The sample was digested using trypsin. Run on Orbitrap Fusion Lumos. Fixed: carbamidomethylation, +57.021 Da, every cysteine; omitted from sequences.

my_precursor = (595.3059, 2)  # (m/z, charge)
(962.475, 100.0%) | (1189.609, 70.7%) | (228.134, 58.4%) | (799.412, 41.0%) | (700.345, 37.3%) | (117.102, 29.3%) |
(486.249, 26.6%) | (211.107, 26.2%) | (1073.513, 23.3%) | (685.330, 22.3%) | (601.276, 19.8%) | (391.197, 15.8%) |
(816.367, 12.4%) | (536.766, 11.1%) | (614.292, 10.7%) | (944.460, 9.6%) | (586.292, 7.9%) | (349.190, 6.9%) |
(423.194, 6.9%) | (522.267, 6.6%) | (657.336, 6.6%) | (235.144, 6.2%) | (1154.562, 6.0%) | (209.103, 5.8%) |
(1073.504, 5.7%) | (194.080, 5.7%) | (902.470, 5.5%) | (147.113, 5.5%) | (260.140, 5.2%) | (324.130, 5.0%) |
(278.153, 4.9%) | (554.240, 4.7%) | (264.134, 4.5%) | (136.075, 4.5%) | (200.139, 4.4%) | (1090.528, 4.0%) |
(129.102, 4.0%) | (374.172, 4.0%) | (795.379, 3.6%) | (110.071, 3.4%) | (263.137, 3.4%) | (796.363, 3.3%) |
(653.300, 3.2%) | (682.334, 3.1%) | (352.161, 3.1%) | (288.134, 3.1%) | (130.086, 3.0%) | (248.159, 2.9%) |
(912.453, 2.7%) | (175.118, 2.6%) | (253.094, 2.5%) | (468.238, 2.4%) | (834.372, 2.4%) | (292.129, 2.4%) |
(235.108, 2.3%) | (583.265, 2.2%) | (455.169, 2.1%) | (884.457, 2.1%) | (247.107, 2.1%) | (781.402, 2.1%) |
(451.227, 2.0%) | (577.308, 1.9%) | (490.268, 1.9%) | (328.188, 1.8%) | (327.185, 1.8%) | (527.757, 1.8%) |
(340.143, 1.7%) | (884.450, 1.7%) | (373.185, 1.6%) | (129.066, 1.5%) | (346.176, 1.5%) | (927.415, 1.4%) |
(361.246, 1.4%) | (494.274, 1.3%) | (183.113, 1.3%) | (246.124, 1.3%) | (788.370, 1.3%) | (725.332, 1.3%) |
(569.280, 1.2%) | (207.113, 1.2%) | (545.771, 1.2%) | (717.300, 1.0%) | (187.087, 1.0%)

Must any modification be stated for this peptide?
No modification to report.

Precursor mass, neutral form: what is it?
1188.597 Da, where the mass equals 2 times (m/z − 1.00728).

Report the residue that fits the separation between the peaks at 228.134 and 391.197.
A difference of 163.063 is observed; it matches tyrosine (Y), residue mass 163.063.

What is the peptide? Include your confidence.
VQYVVDHAMK
Confidence: confident
Also possible: none

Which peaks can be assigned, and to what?
imm(H)	110.071
y1-H2O	129.102
y1-NH3	130.086
imm(Y)	136.075
y1	147.113
a2	200.139
internal-HA	209.103
b2-NH3	211.107
b2	228.134
internal-YV-CO	235.144
internal-DH	253.094
internal-YV	263.137
internal-QY-CO	264.134
y2	278.153
internal-QY	292.129
internal-DHA	324.130
internal-HAM	340.143
y3	349.190
internal-VDH	352.161
b3-H2O	373.185
b3-NH3	374.172
b3	391.197
internal-VVDH	451.227
internal-DHAM	455.169
y4-H2O	468.238
y4	486.249
b4	490.268
y9-H2O++	536.766
y9++	545.771
y5-H2O	583.265
y5	601.276
y6-H2O	682.334
y6	700.345
y7-H2O	781.402
y7	799.412
a8	884.457
b8	912.453
y8-H2O	944.460
y8	962.475
y9-NH3	1073.504
y9	1090.528
parent	1189.609